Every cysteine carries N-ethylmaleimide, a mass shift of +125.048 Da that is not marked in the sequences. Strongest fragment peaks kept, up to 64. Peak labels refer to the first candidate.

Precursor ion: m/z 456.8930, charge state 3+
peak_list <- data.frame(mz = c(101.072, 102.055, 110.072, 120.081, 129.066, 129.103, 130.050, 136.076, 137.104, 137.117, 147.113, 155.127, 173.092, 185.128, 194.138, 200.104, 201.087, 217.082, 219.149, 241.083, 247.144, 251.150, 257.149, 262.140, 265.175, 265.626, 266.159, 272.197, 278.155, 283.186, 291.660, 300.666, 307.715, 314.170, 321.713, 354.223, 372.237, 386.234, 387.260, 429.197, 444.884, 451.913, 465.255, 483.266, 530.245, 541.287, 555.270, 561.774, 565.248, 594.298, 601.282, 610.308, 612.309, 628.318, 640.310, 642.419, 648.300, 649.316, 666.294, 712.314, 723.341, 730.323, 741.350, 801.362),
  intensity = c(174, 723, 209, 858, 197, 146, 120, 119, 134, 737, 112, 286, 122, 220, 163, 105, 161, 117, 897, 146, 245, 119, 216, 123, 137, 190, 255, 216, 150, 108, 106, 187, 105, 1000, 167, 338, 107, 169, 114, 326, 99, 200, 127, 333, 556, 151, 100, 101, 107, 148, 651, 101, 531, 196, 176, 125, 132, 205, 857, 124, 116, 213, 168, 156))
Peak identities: 101.072 (a2) | 102.055 (imm(E)) | 120.081 (imm(F)) | 129.066 (b2) | 137.117 (y1-H2O) | 155.127 (y1) | 262.140 (b5-H2O++) | 265.175 (b3) | 266.159 (y2-NH3) | 283.186 (y2) | 354.223 (y3) | 465.255 (y4-H2O) | 483.266 (y4) | 541.287 (b5) | 594.298 (y5-H2O) | 610.308 (b6-H2O) | 612.309 (y5) | 628.318 (b6) | 640.310 (y11-H2O++) | 649.316 (y11++) | 723.341 (y6-H2O) | 741.350 (y6)
Possible sequences:
- AGK(+8)EFSEEEAQK(+8) - 99%
Modifications: a heavy SILAC label on K3 and a heavy SILAC label on K12 | Chemical formula: C45[13C]12H89N11[15N]4O23 | Calculated mass: 1367.6540 Da | Matched intensity: 39% | Bonds covered: 10 of 11 | Protein: Probable methylcrotonoyl-CoA carboxylase beta chain, mitochondrial (Mccc2, Q9V9A7) | Residues: 508-519 | Species: Drosophila melanogaster | Observed mass: 1367.657 Da | Stretches of unproven order: E4-F5

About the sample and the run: The sample was prepared from Drosophila melanogaster. Enzyme used for proteolysis: trypsin. Instrument: Q Exactive Plus, HCD.